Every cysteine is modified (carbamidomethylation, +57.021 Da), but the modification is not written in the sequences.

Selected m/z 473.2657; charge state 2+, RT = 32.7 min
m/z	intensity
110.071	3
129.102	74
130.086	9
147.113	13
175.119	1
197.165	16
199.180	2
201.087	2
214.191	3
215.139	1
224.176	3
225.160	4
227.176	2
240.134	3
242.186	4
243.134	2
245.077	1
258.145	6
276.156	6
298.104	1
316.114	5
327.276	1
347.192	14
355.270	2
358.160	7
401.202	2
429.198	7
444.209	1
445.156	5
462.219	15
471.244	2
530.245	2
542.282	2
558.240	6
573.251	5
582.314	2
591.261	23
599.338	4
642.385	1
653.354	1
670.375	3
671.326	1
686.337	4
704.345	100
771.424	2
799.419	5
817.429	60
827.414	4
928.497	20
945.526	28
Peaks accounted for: y1 = 147.113, y2 = 276.156, y3 = 347.192, y4 = 462.219, y5 = 591.261, y6 = 704.345, y7 = 817.429, b2 = 242.186, b3 = 355.270, b5 = 599.338, b6 = 670.375, b7 = 799.419, y1-H2O = 129.102, y1-NH3 = 130.086, y2-H2O = 258.145, y4-H2O = 444.209, y5-H2O = 573.251, y6-H2O = 686.337, b2-H2O = 224.176, b2-NH3 = 225.160, b5-NH3 = 582.314, b6-NH3 = 653.354, a2 = 214.191, a3 = 327.276, a6 = 642.385, a7 = 771.424, precursor = 945.526, internal II-CO = 199.180, internal AE = 201.087, internal IE-CO = 215.139, internal II = 227.176, internal IE = 243.134, internal ED = 245.077, internal EDA-H2O = 298.104, internal EDA = 316.114, internal IED = 358.160, internal IEDA = 429.198, internal EDAE = 445.156, internal IIED = 471.244
Likeliest peptide: KIIEDAEK
How sure: very strong
Calculated monoisotopic mass: 944.5179 Da
Cleavages seen: 7 of 7
Residues the ladder does not order: none

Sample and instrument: Cleavage enzyme: trypsin. Spectra were acquired on Orbitrap Exploris 480.